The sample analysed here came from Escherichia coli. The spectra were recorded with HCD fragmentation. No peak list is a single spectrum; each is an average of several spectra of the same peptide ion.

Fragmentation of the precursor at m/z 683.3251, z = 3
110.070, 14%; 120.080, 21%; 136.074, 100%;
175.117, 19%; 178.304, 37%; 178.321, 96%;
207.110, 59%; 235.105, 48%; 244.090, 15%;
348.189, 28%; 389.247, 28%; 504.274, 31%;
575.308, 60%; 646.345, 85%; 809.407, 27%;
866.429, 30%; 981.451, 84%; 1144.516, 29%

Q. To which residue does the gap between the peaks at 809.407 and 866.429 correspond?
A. gap=57.022; residue=glycine (G); residue mass=57.021

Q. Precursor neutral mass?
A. 2046.953 Da, where the mass equals 3 times (m/z − 1.00728).

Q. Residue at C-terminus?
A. R, arginine.

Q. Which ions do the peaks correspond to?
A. 175.12 = y1 +R | 389.25 = y3 +LT | 504.27 = y4 +D | 575.31 = y5 +A | 646.35 = y6 +A | 809.41 = y7 +Y | 866.43 = y8 +G | 981.45 = y9 +N[Deamidated] | 1144.52 = y10 +Y | 235.11 = b2 +SF | 348.19 = b3 +L | 207.11 = a2 | 244.09 = int DAG | 120.08 = imm F | 136.07 = imm Y

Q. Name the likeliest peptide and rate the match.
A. SFLLDAGAEYN[Deamidated]GYAADLTR (99%)

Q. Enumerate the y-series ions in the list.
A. y1, y3, y4, y5, y6, y7, y8, y9 and y10.